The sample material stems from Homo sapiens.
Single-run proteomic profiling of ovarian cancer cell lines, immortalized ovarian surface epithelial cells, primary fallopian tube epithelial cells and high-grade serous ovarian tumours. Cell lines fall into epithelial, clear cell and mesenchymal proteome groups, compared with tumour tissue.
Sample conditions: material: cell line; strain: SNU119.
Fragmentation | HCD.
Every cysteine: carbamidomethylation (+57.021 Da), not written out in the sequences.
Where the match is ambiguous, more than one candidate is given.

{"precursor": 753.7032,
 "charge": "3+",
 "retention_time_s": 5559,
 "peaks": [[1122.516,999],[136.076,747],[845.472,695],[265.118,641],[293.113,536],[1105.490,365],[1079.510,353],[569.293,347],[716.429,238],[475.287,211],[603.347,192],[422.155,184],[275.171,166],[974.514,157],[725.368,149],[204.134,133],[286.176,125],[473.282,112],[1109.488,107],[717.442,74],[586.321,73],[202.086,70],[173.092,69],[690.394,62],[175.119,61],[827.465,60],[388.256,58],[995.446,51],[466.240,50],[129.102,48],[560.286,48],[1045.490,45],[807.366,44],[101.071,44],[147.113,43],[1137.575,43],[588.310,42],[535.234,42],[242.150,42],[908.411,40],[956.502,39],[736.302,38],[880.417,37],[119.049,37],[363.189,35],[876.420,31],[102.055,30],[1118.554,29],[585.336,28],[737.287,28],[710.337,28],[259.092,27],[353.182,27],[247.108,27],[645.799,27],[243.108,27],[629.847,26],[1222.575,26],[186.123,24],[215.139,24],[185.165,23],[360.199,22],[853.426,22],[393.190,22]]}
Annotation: [(1122.516, "b(9)"), (136.076, "immonium Y"), (845.472, "y(8)"), (265.118, "int. YE-CO"), (293.113, "int. YE"), (1105.490, "b(9)-NH3"), (569.293, "y(10)^2"), (716.429, "y(7)"), (475.287, "y(5)"), (603.347, "y(6)"), (422.155, "int. YEE"), (275.171, "y(3)"), (974.514, "y(9)"), (204.134, "y(2)"), (586.321, "y(6)-NH3"), (827.465, "y(8)-H2O"), (388.256, "y(4)"), (129.102, "y(1)-H2O"), (560.286, "y(10)-H2O^2"), (101.071, "immonium Q"), (147.113, "y(1)"), (1137.575, "y(10)"), (242.150, "int. QI"), (956.502, "y(9)-H2O"), (102.055, "immonium E"), (585.336, "y(6)-H2O"), (259.092, "int. EE"), (186.123, "y(2)-H2O")]
Match: (ac)-EAESMYQIKYEELQSLAGK
Est. probability: 0.98
Precursor error: +4.5 ppm
Species: Homo sapiens
Precursor neutral mass: 2258.088 Da